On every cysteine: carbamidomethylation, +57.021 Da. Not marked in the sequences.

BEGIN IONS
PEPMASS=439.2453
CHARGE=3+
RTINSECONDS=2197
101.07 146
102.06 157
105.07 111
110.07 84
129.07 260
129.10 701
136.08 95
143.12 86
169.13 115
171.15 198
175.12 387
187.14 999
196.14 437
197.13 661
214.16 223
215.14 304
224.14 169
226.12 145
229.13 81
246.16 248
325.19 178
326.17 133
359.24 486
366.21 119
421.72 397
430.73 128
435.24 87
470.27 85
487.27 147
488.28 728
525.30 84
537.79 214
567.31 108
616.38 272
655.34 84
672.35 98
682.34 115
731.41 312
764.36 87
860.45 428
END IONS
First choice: QITIEDKEIAR
Assignment confidence: very high
Lower-ranked matches: -
Modified residues: none
Calculated monoisotopic mass: 1314.7143 Da
Precursor error: -0.2 ppm
Matched intensity: 73%
Bond coverage: 9 of 10
From protein: Flotillin (LOC127363465, A0A8P4KI06)
Location: 312-322
Species: Dicentrarchus labrax
Observed mass: 1314.714 Da
Annotation:
- 175.12: y1 +R
- 246.16: y2 +A
- 359.24: y3 +I
- 488.28: y4 +E
- 616.38: y5 +K
- 731.41: y6 +D
- 366.21: y6^2
- 860.45: y7 +E
- 430.73: y7^2
- 487.27: y8^2 +I
- 537.79: y9^2 +T
- 229.13: y2-17
- 470.27: y4-18
- 421.72: y7-18^2
- 224.14: b2-18
- 325.19: b3-18
- 326.17: b3-17
- 567.31: b5-18
- 682.34: b6-18
- 101.07: a1
- 214.16: a2
- 187.14: internal IT-28
- 197.13: internal IT-18
- 215.14: internal IT
- 102.06: E immonium

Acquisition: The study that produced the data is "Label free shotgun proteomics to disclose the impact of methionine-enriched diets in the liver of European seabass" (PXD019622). The sample analysed here came from Dicentrarchus labrax. Sample details: material: liver; time: 85 days of feeding. Protease: trypsin. The data come from Q Exactive.